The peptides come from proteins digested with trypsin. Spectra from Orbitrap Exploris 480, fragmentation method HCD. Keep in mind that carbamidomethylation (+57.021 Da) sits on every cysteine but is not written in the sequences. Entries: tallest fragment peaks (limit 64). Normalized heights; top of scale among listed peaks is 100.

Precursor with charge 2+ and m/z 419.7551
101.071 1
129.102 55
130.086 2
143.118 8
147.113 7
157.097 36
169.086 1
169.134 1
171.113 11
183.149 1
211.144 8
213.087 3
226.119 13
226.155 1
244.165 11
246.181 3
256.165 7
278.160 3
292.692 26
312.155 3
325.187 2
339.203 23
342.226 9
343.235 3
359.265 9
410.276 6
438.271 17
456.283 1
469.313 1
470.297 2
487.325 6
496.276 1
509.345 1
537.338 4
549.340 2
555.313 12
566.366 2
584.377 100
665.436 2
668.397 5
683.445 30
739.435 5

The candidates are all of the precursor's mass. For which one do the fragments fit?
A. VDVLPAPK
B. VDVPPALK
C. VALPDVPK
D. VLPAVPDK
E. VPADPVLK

Chosen: C (VALPDVPK).

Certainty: firm, 99%
Peak assignments: 147.113: y1, 244.165: y2, 343.235: y3, 555.313: y5, 278.160: y5++, 668.397: y6, 739.435: y7, 171.113: b2, 496.276: b5, 129.102: y1-H2O, 130.086: y1-NH3, 226.155: y2-H2O, 143.118: a2